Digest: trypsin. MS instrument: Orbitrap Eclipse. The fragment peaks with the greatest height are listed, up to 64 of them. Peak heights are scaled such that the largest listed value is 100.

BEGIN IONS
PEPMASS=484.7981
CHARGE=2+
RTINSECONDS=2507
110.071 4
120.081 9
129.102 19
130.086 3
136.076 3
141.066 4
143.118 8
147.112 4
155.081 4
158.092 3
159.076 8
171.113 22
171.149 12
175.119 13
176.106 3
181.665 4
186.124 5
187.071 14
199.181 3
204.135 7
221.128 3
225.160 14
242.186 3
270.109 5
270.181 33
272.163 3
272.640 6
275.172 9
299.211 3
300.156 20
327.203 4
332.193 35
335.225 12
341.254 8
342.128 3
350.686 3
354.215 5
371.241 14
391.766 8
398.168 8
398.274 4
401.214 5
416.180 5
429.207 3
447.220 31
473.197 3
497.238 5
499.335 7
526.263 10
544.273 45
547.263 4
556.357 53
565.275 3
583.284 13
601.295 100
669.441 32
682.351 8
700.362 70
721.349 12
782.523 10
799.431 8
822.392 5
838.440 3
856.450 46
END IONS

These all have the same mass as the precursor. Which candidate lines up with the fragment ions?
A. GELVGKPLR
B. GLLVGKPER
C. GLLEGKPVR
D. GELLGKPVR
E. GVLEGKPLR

D fits best.

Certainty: secure, 99%
Annotated peaks: 158.09 = y_1-NH3+; 159.08 = a_2+; 175.12 = y_1+; 187.07 = b_2+; 272.16 = a_3+; 299.21 = internal LGK; 300.16 = b_3+; 335.23 = y_6++; 354.22 = y_3-NH3+; 371.24 = y_3+; 391.77 = y_7++; 499.34 = y_4+; 556.36 = y_5+; 669.44 = y_6+; 782.52 = y_7+